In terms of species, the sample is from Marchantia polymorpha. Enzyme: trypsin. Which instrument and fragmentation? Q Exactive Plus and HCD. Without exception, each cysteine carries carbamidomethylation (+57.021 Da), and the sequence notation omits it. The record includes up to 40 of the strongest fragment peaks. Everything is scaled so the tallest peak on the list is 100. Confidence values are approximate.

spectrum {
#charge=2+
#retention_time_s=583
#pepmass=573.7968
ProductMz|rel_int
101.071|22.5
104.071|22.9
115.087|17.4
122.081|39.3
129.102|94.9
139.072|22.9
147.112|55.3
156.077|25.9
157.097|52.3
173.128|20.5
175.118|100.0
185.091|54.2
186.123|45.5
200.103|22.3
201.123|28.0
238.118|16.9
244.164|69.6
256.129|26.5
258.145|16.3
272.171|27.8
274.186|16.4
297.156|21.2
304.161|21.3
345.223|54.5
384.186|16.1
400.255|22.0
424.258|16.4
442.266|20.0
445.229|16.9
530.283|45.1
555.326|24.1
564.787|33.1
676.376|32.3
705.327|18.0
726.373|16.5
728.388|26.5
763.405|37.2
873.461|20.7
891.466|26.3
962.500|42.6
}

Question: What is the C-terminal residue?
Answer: Lysine, K.

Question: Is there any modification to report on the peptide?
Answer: None to report.

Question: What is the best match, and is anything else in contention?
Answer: SPAQSPHPTPK
Probability correct: 0.99

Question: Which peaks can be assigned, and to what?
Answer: y1-H2O = 129.102, y2 = 244.164, y1 = 147.112, b2 = 185.091, a2 = 157.097, y10²⁺ = 530.283, y9 = 962.500, y7 = 763.405, precursor-H2O²⁺ = 564.787, y6 = 676.376, b3 = 256.129, y8 = 891.466, Imm-Q = 101.071, int(AQ) = 200.103, int(PAQ) = 297.156, y8-H2O = 873.461, y4 = 442.266, b7 = 705.327, b3-H2O = 238.118, y4-H2O = 424.258, b4 = 384.186

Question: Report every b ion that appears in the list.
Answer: b2, b3, b4 and b7.

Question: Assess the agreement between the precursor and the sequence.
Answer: theoretical_mz=573.7987; error=-3.4 ppm.